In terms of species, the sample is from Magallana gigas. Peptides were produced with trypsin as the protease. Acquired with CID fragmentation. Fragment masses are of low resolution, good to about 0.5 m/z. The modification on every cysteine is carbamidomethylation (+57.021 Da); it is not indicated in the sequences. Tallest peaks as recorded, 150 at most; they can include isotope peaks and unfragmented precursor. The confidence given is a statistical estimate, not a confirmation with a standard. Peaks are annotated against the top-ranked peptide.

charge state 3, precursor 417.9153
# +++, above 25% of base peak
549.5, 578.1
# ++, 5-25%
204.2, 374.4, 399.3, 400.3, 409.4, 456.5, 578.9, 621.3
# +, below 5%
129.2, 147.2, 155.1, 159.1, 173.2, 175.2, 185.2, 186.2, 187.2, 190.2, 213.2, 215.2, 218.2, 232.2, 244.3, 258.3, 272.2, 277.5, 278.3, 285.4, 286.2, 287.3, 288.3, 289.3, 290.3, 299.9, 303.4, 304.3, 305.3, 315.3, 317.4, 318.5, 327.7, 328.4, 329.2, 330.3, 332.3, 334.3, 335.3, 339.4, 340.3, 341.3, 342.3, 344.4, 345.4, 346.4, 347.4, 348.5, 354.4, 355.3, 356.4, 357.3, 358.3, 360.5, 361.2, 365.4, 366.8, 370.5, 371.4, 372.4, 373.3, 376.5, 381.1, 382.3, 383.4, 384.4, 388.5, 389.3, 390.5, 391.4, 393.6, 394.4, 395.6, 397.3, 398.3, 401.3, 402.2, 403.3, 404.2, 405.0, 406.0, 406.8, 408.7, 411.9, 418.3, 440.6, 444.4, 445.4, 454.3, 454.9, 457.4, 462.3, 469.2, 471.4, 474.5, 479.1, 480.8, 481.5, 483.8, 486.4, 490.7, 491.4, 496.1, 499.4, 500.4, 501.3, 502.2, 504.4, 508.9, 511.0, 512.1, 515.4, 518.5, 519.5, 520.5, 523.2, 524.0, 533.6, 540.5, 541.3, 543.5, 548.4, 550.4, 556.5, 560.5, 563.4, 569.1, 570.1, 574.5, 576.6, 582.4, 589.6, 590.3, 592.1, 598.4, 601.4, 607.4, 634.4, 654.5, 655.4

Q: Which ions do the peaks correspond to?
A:
y3 +IGR: 345.4
y4 +V: 444.4
y6 +PI: 654.5
y6^2+: 327.7
y7^2+ +R: 406.0
y8^2+ +T: 456.5
y9^2+ +W: 549.5
y10^2+ +G: 578.1
b2 +PG: 155.1
b5^2+ +WTR: 299.9
y2-NH3: 215.2
y4 13C: 445.4
y6 13C: 655.4

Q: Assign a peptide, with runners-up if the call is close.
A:
#1 PGWTRPIVIGR 99%

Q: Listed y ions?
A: y3, y4, y6, y7, y8, y9 and y10.

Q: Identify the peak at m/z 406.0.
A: You are looking at y7^2+ at m/z 406.0, which corresponds to the last 7 residues (RPIVIGR), charge 2+.

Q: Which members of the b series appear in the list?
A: b2 and b5.

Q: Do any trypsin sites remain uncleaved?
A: No site was missed.